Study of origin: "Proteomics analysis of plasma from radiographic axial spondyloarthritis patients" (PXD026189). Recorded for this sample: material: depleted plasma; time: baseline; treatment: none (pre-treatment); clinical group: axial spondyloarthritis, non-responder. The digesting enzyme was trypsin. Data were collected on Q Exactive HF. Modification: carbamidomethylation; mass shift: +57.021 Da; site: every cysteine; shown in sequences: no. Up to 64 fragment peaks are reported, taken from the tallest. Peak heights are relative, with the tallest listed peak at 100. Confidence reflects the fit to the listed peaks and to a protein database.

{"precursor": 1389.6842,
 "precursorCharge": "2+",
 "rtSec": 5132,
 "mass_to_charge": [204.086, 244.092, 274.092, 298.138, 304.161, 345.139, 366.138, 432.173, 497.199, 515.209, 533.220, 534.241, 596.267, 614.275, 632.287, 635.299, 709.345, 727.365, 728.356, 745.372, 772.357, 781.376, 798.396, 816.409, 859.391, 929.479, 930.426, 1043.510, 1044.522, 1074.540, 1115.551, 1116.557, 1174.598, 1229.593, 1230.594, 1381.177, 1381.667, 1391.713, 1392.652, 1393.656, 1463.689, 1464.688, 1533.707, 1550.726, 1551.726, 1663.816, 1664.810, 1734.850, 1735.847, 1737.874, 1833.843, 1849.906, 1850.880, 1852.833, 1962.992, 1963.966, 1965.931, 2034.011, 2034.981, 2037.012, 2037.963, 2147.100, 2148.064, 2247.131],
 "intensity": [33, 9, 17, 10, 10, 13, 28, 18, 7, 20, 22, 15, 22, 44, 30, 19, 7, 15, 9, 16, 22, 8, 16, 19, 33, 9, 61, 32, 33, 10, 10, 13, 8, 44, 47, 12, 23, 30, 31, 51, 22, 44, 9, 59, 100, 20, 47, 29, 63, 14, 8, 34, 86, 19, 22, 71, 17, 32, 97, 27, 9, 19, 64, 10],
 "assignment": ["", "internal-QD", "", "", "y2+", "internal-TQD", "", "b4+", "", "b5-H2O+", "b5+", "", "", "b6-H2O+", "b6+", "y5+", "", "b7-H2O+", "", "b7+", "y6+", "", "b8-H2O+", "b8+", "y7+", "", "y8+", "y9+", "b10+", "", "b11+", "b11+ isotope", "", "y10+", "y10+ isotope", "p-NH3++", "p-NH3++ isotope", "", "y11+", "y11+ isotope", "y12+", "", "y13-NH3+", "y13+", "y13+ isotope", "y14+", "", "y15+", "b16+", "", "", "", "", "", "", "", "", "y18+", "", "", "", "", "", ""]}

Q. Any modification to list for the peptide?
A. Negative.

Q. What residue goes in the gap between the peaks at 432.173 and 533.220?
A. The gap comes to 101.047. The residue that fits is threonine (T), residue mass 101.048.

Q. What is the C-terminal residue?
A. Arginine, R.

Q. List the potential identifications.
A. {"STQDTVIALDALSAYWIASHTTEER": 0.99}

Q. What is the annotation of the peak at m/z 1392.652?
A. The ion observed at m/z 1392.652 is y11+. It represents the last 11 residues (YWIASHTTEER), charge 1+.

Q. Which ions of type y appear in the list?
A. y2, y5, y6, y7, y8, y9, y10, y11, y12, y13, y14, y15 and y18.

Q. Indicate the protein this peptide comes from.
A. Complement C4-A (C4A, P0C0L4), residues 1301 to 1325; the same sequence is also encoded elsewhere (other genes: 1).